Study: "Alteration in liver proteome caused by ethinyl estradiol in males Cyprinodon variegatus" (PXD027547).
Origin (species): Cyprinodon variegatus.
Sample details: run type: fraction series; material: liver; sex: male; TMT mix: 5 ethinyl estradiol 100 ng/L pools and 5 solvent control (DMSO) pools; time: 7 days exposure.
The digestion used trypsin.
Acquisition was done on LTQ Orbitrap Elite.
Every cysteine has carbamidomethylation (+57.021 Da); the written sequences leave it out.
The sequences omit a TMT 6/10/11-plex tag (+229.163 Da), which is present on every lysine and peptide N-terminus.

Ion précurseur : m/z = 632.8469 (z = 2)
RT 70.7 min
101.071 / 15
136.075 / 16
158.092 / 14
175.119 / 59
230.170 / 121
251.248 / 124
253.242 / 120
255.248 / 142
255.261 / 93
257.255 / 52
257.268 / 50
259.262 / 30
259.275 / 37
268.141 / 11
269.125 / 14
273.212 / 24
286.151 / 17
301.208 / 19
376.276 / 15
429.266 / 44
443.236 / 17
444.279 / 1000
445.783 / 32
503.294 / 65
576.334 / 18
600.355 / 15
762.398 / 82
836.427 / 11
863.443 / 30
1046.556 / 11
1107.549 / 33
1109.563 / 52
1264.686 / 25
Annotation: 230.170 whole tag, 762.398 b5, 503.294 y4, 175.119 y1, 429.266 b2, 863.443 b6, 1264.686 precursor, 273.212 a1, 301.208 b1, 576.334 b3, 286.151 y2-NH3, 101.071 Q immonium, 158.092 y1-NH3, 836.427 y7
Match: AQFADTVQR (99%)
Mass error: +1.4 ppm | Matched intensity: 23% | Backbone bonds with an ion: 6 of 8 | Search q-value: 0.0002 | Protein match: E3 UFM1-protein ligase 1 (A0A3Q2CWR1) | Position in protein: 18-26 | Organism: Cyprinodon variegatus